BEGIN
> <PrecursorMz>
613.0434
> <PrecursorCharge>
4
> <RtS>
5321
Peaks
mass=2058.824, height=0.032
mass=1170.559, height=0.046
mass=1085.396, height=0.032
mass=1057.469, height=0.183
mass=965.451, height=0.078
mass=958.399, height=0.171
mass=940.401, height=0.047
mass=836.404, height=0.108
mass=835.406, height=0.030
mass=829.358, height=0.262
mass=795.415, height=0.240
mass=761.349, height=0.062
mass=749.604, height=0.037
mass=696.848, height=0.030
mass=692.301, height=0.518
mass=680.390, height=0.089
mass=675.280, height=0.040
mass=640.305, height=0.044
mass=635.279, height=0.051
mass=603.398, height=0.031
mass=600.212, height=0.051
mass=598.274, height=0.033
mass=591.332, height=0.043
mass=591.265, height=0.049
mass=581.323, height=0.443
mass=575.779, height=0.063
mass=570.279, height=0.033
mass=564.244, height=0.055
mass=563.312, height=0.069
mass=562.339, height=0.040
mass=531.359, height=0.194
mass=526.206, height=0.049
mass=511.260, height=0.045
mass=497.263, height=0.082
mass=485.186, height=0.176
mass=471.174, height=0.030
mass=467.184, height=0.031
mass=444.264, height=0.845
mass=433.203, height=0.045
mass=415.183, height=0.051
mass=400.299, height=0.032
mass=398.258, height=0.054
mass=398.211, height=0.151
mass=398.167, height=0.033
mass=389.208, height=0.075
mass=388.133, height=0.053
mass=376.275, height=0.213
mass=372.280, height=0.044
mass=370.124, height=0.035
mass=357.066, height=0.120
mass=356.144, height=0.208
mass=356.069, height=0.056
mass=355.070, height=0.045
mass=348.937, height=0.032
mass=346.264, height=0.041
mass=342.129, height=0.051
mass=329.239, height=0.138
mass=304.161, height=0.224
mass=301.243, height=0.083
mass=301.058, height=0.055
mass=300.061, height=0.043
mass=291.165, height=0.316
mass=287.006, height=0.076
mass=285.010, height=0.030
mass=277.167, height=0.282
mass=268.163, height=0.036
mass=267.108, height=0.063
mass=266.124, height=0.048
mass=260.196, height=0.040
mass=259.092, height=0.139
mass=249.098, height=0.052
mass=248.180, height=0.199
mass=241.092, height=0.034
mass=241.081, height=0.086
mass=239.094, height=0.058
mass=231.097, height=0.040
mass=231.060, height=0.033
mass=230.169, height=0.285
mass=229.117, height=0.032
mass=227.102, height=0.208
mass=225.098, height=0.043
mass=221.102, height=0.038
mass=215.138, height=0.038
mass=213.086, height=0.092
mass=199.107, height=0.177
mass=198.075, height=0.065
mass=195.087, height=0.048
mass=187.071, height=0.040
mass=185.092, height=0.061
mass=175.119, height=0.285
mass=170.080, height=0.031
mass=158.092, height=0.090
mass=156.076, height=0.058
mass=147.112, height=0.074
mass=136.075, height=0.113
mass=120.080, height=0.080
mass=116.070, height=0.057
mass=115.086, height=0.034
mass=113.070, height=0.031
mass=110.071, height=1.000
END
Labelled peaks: immonium H 110.071, y1-17 158.092, y1 175.119, int DP-28 185.092, int HG 195.087, int PE-28 199.107, int DP 213.086, int PE 227.102, int VE 229.117, whole tag 230.169, int EE-28 231.097, int EE-18 241.081, int EH-18 249.098, int EE 259.092, int HGA 266.124, int EH 267.108, b3(2+) 291.165, a1 301.243, y2 304.161, b1 329.239, int DPE 342.129, int PEE 356.144, int EEE-18 370.124, int EEE 388.133, b5-18(2+) 389.208, b5(2+) 398.211, y7(2+) 415.183, y3 433.203, b2 444.264, int N[+0.9840]HVD 467.184, int DPEE 471.174, int PEEE 485.186, b7(2+) 511.260, b3-18 563.312, y4 564.244, b8(2+) 575.779, b3 581.323, int PEEEI 598.274, y5 635.279, b9(2+) 640.305, y6-17 675.280, b4 680.390, y6 692.301, b10(2+) 696.848, b5 795.415, y7 829.358, y8 958.399, y9 1057.469, y10 1170.559
Candidates, best first:
* [+229.1629]-VN[+0.9840]HVDPEEEIVEHGAMEER | almost certain, 99%
Elemental formula: C100[13C]4H162N27[15N]O38S
Calculated mass: 2448.1430 Da
Mass error: +0.6 ppm
Matched intensity: 70%
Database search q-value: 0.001
Taxon: Homo sapiens
Observed mass: 2448.144 Da
Stretches of unproven order: P6-E7

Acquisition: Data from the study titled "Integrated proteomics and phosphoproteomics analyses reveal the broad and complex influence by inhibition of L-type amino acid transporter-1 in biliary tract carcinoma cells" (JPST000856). Species of origin: Homo sapiens. Sample details: strain: KKU-100; material: biliary tract cancer cells; extract: whole proteome. The sample was digested using trypsin. Data were collected on Q Exactive.